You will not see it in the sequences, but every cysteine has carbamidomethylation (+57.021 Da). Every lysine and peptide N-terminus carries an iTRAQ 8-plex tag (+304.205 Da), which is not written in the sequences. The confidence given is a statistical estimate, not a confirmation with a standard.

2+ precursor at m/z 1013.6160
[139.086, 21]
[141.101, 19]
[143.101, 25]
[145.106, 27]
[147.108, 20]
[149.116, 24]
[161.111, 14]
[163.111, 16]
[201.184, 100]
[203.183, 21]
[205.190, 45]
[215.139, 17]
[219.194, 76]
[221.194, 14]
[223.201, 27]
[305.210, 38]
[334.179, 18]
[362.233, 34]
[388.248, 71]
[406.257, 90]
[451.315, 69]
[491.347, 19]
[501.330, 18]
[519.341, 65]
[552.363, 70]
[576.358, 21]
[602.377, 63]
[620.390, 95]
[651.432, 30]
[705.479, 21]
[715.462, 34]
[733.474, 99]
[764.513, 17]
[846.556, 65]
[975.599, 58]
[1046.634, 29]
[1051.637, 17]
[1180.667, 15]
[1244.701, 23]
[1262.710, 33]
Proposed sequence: TLTLLEASELVTK, very high, 99%
PTMs: only the fixed ones
Calculated mass: 2025.2183 Da
Matched intensity: 61%
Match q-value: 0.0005
From protein: Large ribosomal subunit protein bL12c (rpl12, A0T0C0)
Residues the ladder does not order: S8-E9
Fragment matches:
[139.086, 21] none
[141.101, 19] none
[143.101, 25] none
[145.106, 27] none
[147.108, 20] none
[149.116, 24] none
[161.111, 14] none
[163.111, 16] none
[201.184, 100] none
[203.183, 21] none
[205.190, 45] none
[215.139, 17] int LT
[219.194, 76] none
[221.194, 14] none
[223.201, 27] none
[305.210, 38] intact tag
[334.179, 18] none
[362.233, 34] none
[388.248, 71] none
[406.257, 90] b1
[451.315, 69] y1
[491.347, 19] a2
[501.330, 18] b2-18
[519.341, 65] b2
[552.363, 70] y2
[576.358, 21] none
[602.377, 63] b3-18
[620.390, 95] b3
[651.432, 30] y3
[705.479, 21] a4
[715.462, 34] b4-18
[733.474, 99] b4
[764.513, 17] y4
[846.556, 65] b5
[975.599, 58] b6
[1046.634, 29] b7
[1051.637, 17] none
[1180.667, 15] y8
[1244.701, 23] b9-18
[1262.710, 33] b9

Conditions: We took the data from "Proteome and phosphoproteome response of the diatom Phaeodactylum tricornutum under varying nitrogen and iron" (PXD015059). The sample under study is from Phaeodactylum tricornutum. Sample conditions: material: cells. Enzymatic digestion was performed using trypsin. MS used: LTQ Orbitrap Velos.